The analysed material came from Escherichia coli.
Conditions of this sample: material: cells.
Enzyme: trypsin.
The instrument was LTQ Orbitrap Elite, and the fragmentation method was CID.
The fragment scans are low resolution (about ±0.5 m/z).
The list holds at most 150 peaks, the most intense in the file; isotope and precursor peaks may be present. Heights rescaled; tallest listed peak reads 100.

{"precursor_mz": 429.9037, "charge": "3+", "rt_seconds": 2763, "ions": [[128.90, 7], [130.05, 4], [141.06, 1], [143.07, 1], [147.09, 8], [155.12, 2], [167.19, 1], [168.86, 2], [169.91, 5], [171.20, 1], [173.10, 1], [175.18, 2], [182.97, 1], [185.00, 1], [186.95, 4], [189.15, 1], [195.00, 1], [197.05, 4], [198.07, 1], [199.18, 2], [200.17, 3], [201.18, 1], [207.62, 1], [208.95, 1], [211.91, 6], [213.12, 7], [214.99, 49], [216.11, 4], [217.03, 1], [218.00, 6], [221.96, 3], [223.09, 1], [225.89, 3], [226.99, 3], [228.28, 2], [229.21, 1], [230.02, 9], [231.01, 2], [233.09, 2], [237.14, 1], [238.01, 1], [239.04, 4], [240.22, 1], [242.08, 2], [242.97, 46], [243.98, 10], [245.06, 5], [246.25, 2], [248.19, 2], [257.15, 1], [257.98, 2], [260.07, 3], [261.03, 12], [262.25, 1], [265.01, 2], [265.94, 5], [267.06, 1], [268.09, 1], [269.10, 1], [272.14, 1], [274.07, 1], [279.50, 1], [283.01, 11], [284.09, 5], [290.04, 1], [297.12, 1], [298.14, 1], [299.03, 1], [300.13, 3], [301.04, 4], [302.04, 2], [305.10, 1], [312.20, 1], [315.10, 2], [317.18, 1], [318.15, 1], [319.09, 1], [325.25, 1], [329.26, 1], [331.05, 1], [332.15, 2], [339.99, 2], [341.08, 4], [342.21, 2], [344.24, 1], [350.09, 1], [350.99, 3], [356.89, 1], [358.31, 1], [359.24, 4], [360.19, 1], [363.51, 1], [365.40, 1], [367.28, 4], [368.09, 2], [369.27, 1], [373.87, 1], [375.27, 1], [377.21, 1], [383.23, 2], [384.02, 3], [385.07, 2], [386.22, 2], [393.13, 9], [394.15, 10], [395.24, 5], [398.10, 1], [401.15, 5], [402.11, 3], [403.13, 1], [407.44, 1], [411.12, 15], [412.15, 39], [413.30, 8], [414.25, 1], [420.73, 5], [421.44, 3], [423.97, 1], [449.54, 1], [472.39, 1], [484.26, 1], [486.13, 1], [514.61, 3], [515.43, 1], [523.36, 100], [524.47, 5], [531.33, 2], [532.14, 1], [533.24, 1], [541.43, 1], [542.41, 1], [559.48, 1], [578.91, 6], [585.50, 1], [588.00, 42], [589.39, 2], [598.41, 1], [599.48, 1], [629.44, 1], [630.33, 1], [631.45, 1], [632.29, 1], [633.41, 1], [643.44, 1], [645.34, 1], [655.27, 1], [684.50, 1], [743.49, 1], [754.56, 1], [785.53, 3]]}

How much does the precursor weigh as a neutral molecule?
The calculation (m/z − 1.00728) × 3 returns 1286.689 Da.

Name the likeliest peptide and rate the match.
- IEGEISRIENK (confidence 99%)

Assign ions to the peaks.
523.36	y9++
214.99	a2
242.97	b2
588.00	y10++
411.12	b4-H2O
261.03	y2
283.01	b3-NH3
393.13	b7++
147.09	y1
300.13	b3

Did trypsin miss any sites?
Total missed: 1 (after R7).

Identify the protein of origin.
Valine--tRNA ligase (valS, Q8XCB3), residues 899 to 909.